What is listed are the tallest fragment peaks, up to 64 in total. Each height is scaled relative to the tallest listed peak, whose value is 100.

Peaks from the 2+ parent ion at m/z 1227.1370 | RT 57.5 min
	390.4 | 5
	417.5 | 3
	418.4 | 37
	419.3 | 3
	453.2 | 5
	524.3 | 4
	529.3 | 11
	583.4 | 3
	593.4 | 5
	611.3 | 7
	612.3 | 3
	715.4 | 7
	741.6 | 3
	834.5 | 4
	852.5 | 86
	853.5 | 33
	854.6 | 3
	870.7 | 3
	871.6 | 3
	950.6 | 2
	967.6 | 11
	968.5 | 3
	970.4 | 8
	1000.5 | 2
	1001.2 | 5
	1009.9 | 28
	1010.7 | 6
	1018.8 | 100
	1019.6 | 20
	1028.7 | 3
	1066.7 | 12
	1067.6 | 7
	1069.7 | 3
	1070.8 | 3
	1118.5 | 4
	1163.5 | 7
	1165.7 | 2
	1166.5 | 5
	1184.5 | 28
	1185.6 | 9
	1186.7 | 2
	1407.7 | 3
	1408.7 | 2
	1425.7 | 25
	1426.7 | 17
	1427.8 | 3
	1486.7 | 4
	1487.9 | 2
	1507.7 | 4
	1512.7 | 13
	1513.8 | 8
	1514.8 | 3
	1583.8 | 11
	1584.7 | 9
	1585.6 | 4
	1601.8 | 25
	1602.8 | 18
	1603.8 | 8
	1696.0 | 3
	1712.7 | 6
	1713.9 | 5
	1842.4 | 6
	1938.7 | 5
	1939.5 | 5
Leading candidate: (itraq8)-LPPEEASPYVVDHGESGPLR
P(correct): 99%
Mods: an iTRAQ 8-plex tag on the N-terminus
Formula: C102[13C]7H169N28[15N]O35
Calculated monoisotopic mass: 2452.2541 Da
From protein: SEC24 homolog C, COPII coat complex component (Sec24c, A0A0G2K626)
Residues: 429-448
Neutral mass: 2452.259 Da
What each peak is: 1018.8 -> y19^2; 852.5 -> y8; 418.4 -> b1; 853.5 -> y8 M+1; 1425.7 -> y13; 1601.8 -> b12; 1602.8 -> b12 M+1; 1426.7 -> y13 M+1; 1512.7 -> y14; 1066.7 -> y10; 967.6 -> y9; 1583.8 -> y15; 529.3 -> y5; 1584.7 -> y15 M+1; 970.4 -> y18^2; 1513.8 -> y14 M+1; 1067.6 -> y10 M+1; 715.4 -> y7; 1712.7 -> y16; 1713.9 -> y16 M+1; 390.4 -> a1; 834.5 -> y8-H2O; 419.3 -> b1 M+1; 741.6 -> b4; 1028.7 -> b7; 968.5 -> y9 M+1; 870.7 -> b5; 583.4 -> y11^2; 1407.7 -> y13-H2O; 1165.7 -> y11; 1000.5 -> a7; 950.6 -> y9-NH3

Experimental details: Sample source (organism): Rattus rattus. The proteins were cleaved with trypsin. How were the spectra acquired? On LTQ Orbitrap Velos, using CID. Expect fragment mass errors of up to 0.5 m/z.